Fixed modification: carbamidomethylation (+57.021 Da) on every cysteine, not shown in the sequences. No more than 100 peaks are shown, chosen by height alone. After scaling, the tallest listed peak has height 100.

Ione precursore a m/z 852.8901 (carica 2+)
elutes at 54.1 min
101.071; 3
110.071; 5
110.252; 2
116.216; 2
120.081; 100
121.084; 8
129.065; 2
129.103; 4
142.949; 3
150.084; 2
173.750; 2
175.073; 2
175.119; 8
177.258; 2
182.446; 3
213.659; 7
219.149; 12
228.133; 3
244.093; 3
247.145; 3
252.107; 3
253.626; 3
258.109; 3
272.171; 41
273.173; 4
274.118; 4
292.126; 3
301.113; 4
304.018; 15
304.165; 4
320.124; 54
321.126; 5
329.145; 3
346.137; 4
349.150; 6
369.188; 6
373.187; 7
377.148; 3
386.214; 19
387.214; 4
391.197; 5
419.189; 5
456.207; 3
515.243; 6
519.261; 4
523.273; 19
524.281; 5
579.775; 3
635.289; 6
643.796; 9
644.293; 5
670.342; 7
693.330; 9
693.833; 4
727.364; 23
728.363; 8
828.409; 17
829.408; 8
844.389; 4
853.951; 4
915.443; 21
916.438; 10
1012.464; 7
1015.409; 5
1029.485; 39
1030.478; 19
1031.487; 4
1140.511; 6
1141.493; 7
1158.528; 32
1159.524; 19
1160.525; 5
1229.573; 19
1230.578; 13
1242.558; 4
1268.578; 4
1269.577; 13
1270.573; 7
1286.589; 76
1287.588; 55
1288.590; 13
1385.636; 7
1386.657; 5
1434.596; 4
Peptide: GDFVGAENSTGFHNPR, firm
Mods: none | Chemical formula: C73H105N23O25 | Cleavages seen: 13 of 15 | Observed mass: 1703.766 Da
What each peak is: 101.071: internal GA-CO | 110.071: imm H | 120.081: imm F | 121.084: imm F iso1 | 129.065: internal GA | 175.119: y1 | 219.149: internal FV-CO | 228.133: internal VGA | 244.093: internal EN | 247.145: internal FV | 252.107: internal HN | 258.109: internal GAE | 272.171: y2 | 273.173: y2 iso1 | 292.126: a3 | 304.165: internal FVG | 320.124: b3 | 321.126: b3 iso1 | 369.188: y3-NH3 | 386.214: y3 | 387.214: y3 iso1 | 391.197: a4 | 419.189: b4 | 515.243: y9++ | 523.273: y4 | 524.281: y4 iso1 | 635.289: y12-NH3++ | 643.796: y12++ | 644.293: y12++ iso1 | 670.342: y5 | 693.330: y13++ | 693.833: y13++ iso1 | 727.364: y6 | 728.363: y6 iso1 | 828.409: y7 | 829.408: y7 iso1 | 915.443: y8 | 1012.464: y9-NH3 | 1029.485: y9 | 1140.511: y10-H2O | 1141.493: y10-NH3 | 1158.528: y10 | 1159.524: y10 iso1 | 1160.525: y10 iso2 | 1229.573: y11 | 1230.578: y11 iso1 | 1268.578: y12-H2O | 1286.589: y12 | 1287.588: y12 iso1 | 1288.590: y12 iso2

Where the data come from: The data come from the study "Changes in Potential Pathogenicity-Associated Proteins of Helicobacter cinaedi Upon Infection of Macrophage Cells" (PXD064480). Sample organism: Helicobacter cinaedi CCUG 18818 = ATCC BAA-847. Recorded for this sample: strain: ATCC BAA-847. Proteins were subjected to digestion with trypsin. Analysis was carried out on Q Exactive HF.